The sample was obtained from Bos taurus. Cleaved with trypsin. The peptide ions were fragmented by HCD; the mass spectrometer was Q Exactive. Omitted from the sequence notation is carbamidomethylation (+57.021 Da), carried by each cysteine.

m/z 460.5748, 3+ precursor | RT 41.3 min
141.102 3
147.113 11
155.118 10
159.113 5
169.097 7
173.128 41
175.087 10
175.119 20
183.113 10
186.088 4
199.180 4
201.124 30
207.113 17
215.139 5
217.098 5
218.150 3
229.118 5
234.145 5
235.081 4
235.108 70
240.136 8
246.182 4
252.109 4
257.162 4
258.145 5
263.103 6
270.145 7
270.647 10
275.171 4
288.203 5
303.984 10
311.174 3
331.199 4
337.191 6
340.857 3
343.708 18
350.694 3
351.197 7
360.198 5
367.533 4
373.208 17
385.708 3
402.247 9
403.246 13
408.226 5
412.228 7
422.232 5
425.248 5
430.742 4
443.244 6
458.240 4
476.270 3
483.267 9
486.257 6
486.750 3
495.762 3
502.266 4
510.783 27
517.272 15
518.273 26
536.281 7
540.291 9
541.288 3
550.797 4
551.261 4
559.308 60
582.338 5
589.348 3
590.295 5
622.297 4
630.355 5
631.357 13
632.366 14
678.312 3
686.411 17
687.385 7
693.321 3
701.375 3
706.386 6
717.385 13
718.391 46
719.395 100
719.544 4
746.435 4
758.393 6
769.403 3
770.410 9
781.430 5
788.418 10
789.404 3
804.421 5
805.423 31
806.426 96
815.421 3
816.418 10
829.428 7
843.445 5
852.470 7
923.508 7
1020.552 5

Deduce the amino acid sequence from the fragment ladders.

Given a precursor m/z of 460.5748 and a charge of 3+, the neutral mass equals 1378.703 Da.

y ladder from the C-terminus, baseline water + proton = 19.018:
y1 147.113: +128.095 = K
y2 275.171: +128.058 = Q
y3 412.228: +137.057 = H
y4 483.267: +71.039 = A
y5 582.338: +99.071 = V
y7 781.430: +199.092 = a gap, perhaps A + Q
y8 852.470: +71.040 = A
y9 923.508: +71.038 = A
y10 1020.552: +97.044 = P
Last y ion to whole peptide (MH+): 359.16 = a gap that this step does not resolve

These singly charged ions give only part of the sequence: (359.16 Da)PAA(199.092 Da)VAHQK.

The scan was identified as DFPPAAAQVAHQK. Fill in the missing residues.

359.16 Da is DFP, whose residues add up to 359.148.
199.092 Da is AQ, whose residues add up to 199.096.
The whole peptide comes to 1378.699 Da, against 1378.703 measured.

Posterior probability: 99%
Identified fragments: {"y1": 147.113, "a2": 235.108, "PAA internal": 240.136, "y2-H2O": 257.162, "y2-NH3": 258.145, "b2": 263.103, "y2": 275.171, "y10(3+)": 340.857, "y11(3+)": 373.208, "PPAAA internal": 408.226, "y3": 412.228, "y12(3+)": 422.232, "y4": 483.267, "y10-NH3(2+)": 502.266, "y10(2+)": 510.783, "PPAAAQ internal": 536.281, "y11-NH3(2+)": 550.797, "y11(2+)": 559.308, "y5": 582.338, "y7": 781.430, "y8": 852.470, "y9": 923.508, "y10": 1020.552}